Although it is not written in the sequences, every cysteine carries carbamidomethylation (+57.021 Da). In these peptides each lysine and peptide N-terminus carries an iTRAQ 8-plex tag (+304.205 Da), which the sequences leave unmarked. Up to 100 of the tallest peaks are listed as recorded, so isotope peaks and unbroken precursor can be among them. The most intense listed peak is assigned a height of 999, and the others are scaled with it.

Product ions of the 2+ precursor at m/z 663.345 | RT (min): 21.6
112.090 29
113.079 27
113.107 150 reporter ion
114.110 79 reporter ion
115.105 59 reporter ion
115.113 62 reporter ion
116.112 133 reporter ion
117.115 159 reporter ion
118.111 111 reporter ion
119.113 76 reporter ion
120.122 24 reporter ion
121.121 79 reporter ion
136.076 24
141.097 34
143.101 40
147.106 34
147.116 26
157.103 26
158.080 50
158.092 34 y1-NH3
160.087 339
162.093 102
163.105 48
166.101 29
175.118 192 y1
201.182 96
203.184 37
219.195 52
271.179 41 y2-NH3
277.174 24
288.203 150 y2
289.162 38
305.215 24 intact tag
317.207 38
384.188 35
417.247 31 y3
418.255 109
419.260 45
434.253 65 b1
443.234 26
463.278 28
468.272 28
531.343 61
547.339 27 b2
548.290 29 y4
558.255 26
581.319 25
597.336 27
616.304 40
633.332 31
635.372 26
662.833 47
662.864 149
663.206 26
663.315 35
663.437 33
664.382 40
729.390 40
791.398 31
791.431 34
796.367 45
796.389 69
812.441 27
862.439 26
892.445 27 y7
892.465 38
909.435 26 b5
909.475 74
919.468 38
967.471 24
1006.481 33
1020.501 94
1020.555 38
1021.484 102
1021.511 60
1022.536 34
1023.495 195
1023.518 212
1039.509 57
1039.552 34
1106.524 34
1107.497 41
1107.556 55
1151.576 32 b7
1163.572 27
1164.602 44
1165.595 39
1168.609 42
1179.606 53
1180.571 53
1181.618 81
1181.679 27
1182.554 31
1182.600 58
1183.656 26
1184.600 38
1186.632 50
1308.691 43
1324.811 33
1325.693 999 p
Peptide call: ELCAMELR (strong)
Elemental formula: C48[13C]7H96N15[15N]O17S2 | Calculated mass: 1324.6786 Da | Share of listed intensity explained: 39% | From protein: Kelch-like protein 38 (Klhl38, Q8BSF5) | Organism: Mus musculus | Stretches of unproven order: C3-A4

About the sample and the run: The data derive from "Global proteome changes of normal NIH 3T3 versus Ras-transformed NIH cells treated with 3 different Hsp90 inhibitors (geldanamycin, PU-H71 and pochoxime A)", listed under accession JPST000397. Sample species: Mus musculus. Peptides were generated by digestion with trypsin. Data acquired on TripleTOF 5600.